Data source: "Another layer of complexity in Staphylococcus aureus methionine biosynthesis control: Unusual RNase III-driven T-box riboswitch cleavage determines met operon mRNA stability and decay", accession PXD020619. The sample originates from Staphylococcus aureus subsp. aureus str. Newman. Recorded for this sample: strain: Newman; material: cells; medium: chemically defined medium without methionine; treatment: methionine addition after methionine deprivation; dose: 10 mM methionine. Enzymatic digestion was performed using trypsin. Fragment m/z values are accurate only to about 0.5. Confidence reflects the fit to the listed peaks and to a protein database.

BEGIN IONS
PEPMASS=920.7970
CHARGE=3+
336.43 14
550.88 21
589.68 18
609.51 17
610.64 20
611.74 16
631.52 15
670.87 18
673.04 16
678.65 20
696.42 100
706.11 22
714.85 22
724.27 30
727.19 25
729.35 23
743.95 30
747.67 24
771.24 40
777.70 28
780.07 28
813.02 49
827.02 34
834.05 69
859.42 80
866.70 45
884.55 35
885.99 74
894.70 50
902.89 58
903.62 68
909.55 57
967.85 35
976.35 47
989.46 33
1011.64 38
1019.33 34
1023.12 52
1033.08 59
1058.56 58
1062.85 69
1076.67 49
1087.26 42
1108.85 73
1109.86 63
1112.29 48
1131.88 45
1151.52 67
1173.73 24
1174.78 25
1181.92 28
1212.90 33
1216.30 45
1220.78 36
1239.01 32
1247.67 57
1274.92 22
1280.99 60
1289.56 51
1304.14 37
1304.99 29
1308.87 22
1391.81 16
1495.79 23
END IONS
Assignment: TAFINQHMNYSTMINQGISPILMK[+8.0142] (prob. 0.90)
Calculated mass: 2759.3688 Da
Precursor mass error: +0.1 ppm
Explained intensity: 25%
Bond coverage: 7 of 23
Species: Staphylococcus aureus
Fragment annotation:
609.51: y5
866.70: y8
1108.85: y10
771.24: y14++
909.55: y16++
1220.78: b10
827.02: b14++
1033.08: b18++
1076.67: b19++
1181.92: b21++
678.65: y6-H2O
696.42: y6 or y18+++
1109.86: y10 M+1